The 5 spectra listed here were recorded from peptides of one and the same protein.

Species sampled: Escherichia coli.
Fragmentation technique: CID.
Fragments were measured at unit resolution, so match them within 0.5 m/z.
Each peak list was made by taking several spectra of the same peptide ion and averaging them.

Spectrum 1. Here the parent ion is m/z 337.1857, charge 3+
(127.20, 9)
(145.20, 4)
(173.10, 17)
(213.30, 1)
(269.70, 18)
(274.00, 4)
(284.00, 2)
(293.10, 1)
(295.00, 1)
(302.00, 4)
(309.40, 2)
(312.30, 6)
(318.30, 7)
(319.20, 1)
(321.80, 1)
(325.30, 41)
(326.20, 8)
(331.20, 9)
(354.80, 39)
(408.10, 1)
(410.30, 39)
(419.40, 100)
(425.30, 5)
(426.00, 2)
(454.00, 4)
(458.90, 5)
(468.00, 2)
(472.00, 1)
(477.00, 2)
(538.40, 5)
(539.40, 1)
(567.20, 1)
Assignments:
145.20  a2
173.10  b2
269.70  y4^2
302.00  b3
312.30  y2
354.80  y6^2
410.30  y7-18^2
419.40  y7^2
425.30  y3
538.40  y4
539.40  y4+i
Putative peptide: GDEGILLHR (confident, 99%)

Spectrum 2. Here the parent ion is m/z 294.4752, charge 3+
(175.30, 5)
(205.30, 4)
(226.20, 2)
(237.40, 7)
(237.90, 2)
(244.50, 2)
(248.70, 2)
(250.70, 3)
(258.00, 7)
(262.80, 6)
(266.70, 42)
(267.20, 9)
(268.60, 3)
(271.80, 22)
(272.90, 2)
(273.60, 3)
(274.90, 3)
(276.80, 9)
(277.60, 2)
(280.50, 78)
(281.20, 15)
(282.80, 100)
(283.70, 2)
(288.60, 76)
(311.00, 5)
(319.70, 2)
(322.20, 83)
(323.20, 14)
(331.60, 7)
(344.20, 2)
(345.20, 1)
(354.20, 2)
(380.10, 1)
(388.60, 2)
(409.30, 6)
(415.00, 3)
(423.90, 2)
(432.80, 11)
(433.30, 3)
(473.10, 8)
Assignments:
175.30  y1
226.20  b2-18
262.80  y4^2
271.80  b5-18^2
280.50  b5^2
288.60  prec-18^3
319.70  y5^2
322.20  y2
409.30  y3
473.10  b4
Putative peptide: DKNDSFR (probable, 90%)

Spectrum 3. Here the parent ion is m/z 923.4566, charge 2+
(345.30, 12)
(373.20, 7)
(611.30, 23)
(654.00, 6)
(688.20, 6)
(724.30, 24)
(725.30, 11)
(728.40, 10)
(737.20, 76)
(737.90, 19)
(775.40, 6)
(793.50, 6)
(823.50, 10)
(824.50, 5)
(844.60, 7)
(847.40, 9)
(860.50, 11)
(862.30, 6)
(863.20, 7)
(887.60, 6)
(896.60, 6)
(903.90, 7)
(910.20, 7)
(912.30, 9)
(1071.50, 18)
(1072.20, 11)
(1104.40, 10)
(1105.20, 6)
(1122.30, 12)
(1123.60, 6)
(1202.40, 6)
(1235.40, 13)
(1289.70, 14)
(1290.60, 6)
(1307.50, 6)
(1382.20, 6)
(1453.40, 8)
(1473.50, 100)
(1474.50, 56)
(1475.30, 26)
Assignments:
345.30  a4
373.20  b4
611.30  y5
724.30  y6
725.30  y6+i
728.40  y13-18^2
737.20  y13^2
775.40  b8
823.50  y7
824.50  y7+i
1071.50  y9
1104.40  b11-18
1122.30  b11
1202.40  y10
1235.40  b12
1289.70  y11
1290.60  y11+i
1473.50  y13
1474.50  y13+i
Putative peptide: AMGIPSSMFTVIFAM[Oxidation]AR (confident, 99%)

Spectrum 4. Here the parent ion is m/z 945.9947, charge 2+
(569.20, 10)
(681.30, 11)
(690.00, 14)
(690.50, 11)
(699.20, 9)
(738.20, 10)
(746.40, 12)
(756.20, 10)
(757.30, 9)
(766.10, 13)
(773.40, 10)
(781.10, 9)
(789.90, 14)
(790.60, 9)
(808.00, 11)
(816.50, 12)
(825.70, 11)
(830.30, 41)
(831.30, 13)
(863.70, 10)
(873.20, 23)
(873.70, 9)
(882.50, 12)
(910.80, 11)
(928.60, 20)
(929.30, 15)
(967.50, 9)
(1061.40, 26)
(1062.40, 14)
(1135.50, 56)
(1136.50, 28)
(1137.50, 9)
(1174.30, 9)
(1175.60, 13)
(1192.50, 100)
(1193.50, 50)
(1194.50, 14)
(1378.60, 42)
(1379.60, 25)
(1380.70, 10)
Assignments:
681.30  b7-18
690.00  y14^2
699.20  b7
746.40  y15^2
756.20  b8
773.40  y8
789.90  y16^2
816.50  b18^2 or y17-18^2
830.30  y9
831.30  y9+i
967.50  y10
1061.40  b11
1062.40  b11+i
1135.50  y12
1136.50  y12+i
1175.60  b13
1192.50  y13
1193.50  y13+i
1378.60  y14
1379.60  y14+i
Putative peptide: AGIASLWGPAHGGANEAALK (confident, 99%)

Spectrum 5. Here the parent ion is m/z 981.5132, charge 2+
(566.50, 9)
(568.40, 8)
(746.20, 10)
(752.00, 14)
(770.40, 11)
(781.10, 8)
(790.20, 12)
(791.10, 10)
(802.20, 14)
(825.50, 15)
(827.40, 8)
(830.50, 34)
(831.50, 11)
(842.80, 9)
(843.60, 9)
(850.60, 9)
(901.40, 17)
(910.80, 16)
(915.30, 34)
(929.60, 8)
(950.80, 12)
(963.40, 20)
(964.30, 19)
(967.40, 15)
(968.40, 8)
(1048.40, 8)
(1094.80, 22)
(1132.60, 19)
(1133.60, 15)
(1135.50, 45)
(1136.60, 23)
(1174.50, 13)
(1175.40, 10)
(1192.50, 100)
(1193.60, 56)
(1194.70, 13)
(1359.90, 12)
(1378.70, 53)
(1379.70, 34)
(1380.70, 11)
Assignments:
568.40  y12^2
770.40  b8
781.10  b17^2 or y16-18^2
790.20  y16^2
825.50  y17^2
827.40  b9
830.50  y9
831.50  y9+i
910.80  y19^2
967.40  y10
968.40  y10+i
1132.60  b12
1133.60  b12+i
1135.50  y12
1136.60  y12+i
1174.50  y13-18
1175.40  y13-18+i
1192.50  y13
1193.60  y13+i
1378.70  y14
1379.70  y14+i
Putative peptide: AAGIASLWGPAHGGANEAALK (confident, 99%)

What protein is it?
Citrate synthase (gltA, P0ABH7).

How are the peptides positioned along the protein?
GDEGILLHR (62-70), AAGIASLWGPAHGGANEAALK (254-274), AGIASLWGPAHGGANEAALK (255-274), DKNDSFR (294-300), AMGIPSSMFTVIFAMAR (372-388).

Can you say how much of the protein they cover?
Coverage 13% (54/427 residues).